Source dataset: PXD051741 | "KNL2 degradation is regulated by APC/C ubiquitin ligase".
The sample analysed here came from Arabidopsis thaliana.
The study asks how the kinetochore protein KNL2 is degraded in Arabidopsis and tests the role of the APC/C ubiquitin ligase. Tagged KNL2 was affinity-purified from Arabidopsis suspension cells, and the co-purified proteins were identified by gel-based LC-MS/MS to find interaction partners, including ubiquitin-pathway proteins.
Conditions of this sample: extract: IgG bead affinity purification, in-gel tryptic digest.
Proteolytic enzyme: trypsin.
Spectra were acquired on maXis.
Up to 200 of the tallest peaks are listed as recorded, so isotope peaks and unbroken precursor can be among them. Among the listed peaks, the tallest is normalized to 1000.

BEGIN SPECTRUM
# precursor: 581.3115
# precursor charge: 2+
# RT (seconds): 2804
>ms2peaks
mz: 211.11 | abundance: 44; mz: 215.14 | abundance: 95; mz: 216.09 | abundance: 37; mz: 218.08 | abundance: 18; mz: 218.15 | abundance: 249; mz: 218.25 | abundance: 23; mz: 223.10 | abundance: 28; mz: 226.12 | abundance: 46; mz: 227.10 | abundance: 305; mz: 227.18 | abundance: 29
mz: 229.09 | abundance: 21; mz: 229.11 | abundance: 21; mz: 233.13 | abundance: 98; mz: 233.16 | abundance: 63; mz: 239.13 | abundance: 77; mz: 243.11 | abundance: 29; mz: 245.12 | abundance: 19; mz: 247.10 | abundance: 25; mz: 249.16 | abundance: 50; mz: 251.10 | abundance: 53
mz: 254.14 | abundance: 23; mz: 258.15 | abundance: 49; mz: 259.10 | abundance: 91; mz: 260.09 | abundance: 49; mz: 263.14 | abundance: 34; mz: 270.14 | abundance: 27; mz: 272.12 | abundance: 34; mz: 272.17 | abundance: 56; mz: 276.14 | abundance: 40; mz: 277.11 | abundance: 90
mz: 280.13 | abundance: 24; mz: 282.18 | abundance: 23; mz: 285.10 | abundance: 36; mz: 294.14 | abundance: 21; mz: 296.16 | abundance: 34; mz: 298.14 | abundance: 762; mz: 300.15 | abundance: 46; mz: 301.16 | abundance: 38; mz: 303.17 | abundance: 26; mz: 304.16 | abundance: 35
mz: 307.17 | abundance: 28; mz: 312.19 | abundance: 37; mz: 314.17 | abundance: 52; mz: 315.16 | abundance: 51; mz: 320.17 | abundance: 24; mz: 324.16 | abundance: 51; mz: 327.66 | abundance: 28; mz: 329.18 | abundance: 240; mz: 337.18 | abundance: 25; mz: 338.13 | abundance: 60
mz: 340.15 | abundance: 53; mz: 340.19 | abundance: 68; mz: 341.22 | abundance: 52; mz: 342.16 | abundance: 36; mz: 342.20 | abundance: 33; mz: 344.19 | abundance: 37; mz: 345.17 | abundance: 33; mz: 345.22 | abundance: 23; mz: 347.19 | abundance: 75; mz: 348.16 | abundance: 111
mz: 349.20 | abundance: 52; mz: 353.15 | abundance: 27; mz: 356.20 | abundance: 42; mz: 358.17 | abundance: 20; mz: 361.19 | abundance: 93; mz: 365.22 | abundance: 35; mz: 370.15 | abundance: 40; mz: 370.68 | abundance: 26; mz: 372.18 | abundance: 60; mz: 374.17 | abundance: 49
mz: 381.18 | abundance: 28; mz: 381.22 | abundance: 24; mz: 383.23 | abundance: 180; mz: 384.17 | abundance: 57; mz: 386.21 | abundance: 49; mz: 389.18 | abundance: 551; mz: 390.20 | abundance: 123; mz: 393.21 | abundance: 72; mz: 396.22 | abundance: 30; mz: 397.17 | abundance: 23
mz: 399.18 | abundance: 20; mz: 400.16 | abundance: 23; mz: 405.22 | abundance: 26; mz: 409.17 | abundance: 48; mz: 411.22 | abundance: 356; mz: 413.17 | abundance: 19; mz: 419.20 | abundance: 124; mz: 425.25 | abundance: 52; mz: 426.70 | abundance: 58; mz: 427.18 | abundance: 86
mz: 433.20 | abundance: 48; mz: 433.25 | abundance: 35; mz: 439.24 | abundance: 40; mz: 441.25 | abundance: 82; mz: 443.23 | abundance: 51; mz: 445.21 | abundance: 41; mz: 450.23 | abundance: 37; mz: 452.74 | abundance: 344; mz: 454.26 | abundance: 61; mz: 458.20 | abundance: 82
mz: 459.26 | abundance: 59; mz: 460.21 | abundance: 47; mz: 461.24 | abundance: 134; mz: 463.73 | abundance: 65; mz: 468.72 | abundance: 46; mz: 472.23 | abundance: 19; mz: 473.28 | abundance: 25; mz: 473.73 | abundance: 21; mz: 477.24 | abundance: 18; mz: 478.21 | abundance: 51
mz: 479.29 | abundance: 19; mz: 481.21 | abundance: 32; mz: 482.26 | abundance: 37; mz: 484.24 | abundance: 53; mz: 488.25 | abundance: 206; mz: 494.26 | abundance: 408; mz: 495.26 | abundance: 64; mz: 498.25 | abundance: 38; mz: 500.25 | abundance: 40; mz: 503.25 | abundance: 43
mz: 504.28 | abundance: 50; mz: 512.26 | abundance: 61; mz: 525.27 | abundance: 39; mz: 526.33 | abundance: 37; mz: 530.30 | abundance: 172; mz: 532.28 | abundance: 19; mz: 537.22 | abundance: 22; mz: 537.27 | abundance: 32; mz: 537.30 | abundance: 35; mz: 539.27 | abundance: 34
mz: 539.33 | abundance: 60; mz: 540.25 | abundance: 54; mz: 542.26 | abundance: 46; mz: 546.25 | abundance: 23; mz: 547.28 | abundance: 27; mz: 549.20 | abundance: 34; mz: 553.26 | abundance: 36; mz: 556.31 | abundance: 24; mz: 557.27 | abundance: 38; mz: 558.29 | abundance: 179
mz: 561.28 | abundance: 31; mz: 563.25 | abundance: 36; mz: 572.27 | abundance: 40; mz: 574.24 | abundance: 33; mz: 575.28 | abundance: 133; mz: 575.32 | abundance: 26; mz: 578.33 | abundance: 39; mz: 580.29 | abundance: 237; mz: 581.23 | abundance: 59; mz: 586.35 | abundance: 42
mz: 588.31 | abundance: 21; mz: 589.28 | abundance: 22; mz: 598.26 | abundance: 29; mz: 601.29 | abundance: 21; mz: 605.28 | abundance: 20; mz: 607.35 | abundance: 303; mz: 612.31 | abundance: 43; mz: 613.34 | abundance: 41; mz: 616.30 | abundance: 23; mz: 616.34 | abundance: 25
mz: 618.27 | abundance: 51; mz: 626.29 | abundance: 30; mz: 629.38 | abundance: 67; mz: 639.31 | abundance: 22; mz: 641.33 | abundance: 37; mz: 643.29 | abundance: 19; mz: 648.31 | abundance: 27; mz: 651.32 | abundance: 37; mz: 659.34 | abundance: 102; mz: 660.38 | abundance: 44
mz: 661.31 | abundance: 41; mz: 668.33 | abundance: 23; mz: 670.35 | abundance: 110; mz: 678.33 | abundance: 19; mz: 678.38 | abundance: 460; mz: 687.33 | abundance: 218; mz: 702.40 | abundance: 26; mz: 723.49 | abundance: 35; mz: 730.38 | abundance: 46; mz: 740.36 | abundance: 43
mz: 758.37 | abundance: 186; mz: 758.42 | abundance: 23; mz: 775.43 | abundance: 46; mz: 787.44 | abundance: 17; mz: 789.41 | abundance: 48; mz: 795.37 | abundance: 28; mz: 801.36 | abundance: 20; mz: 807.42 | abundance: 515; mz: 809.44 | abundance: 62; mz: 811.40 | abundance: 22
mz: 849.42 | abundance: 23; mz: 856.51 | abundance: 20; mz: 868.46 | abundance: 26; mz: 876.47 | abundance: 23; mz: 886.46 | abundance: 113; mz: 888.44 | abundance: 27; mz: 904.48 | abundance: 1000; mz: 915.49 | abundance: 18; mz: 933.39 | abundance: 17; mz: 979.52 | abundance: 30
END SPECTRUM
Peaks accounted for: 218.15 y2 +AK; 347.19 y3 +E; 494.26 y4 +F; 607.35 y5 +I; 678.38 y6 +A; 807.42 y7 +E; 904.48 y8 +P; 452.74 y8++; 258.15 b3 +GSL; 484.24 b5 +PE; 329.18 y3-H2O; 477.24 y4-NH3; 789.41 y7-H2O; 886.46 y8-H2O; 537.27 b6-H2O; 280.13 int. PEA-H2O; 298.14 int. PEA; 314.17 int. EAI; 340.19 int. LPE; 348.16 int. FEA; 411.22 int. LPEA; 461.24 int. EAIF; 558.29 int. PEAIF; 687.33 int. PEAIFE
Match: GSLPEAIFEAK
Assignment confidence: confident, 99%
Next best: none in contention
Precursor error: +0.6 ppm
Bonds covered: 7 of 10
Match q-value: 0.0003
Neutral mass: 1160.608 Da